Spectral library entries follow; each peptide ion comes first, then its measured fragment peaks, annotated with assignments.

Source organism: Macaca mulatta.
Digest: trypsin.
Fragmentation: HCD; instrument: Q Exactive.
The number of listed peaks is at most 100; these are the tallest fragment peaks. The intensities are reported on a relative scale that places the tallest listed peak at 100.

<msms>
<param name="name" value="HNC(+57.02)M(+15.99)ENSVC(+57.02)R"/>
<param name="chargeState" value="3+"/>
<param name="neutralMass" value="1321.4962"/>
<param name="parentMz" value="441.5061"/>
<Mz>102.055 110.071 129.103 130.086 136.076 174.305 175.119 188.590 207.454 212.387 234.095 234.587 267.108 283.142 318.173 321.130 335.149 347.126 412.139 434.218 470.235 521.248 559.176 562.755 571.266 635.297</Mz>
<I>10 74 18 14 13 13 22 20 10 12 16 16 14 11 16 15 100 12 46 47 15 56 15 14 13 23</I>
<annotation>"Imm-E" "Imm-H" "" "" "" "" "y1" "" "" "" "b2-H2O" "" "" "" "" "" "y2" "" "b3" "y3" "" "y4" "b4" "" "" "y5"</annotation>
</msms>
Assignment confidence: 0.99

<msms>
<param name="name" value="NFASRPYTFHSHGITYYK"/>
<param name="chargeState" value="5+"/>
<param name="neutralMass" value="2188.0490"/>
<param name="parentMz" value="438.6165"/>
<Mz>103.054 110.072 115.087 119.050 120.081 129.102 130.065 130.086 136.076 143.081 143.118 147.113 158.060 175.086 191.118 200.070 201.102 213.123 217.097 225.099 227.114 228.066 229.097 233.129 234.124 237.122 238.634 244.141 245.093 257.093 265.119 271.108 274.153 285.134 287.647 292.165 299.102 299.139 310.176 361.198 368.674 369.183 371.846 376.150 389.187 389.439 417.521 419.217 426.196 426.523 431.867 432.200 442.895 443.228 456.215 460.481 461.879 464.982 465.234 473.239 476.218 482.743 482.993 484.742 490.218 495.901 504.257 518.579 519.250 535.255 538.594 544.268 553.273 555.927 574.288 577.277 578.776 579.270 585.777 592.258 605.301 613.641 619.640 619.974 621.296 626.806 639.288 642.316 643.319 676.342 677.334 677.831 683.833 719.352 719.850 736.341 744.391 752.366 881.445 968.477</Mz>
<I>7 59 11 5 94 32 11 24 94 6 9 34 11 22 5 16 4 5 8 9 10 10 44 12 25 13 4 9 5 4 10 12 5 4 6 5 11 8 33 18 100 5 5 9 9 8 6 12 8 6 15 26 4 5 6 5 6 20 20 15 10 10 11 7 13 4 6 4 5 4 8 6 12 5 31 6 4 6 12 8 4 4 7 14 13 5 14 5 8 5 6 7 8 4 5 21 9 5 6 5</I>
<annotation>"" "Imm-H" "" "" "Imm-F" "y1-H2O" "" "y1-NH3" "Imm-Y" "" "" "y1" "" "" "" "" "" "" "" "" "" "" "" "" "a2" "y3++" "" "" "b2-NH3" "" "" "" "" "" "y4++" "y2-H2O" "" "" "y2" "" "" "y9+++" "" "" "" "" "" "" "" "" "" "" "" "" "y3-NH3" "" "" "" "" "y3" "" "" "" "y8++" "" "" "internal SRPY" "" "" "" "y13+++" "y9-H2O++" "y9++" "" "y4" "" "" "" "" "" "" "" "y15+++" "y15+++ isotope" "" "y10++" "" "" "y16+++" "" "y11++" "y11++ isotope" "" "" "" "" "y6" "" "y7" "y8"</annotation>
</msms>
Assignment confidence: 0.99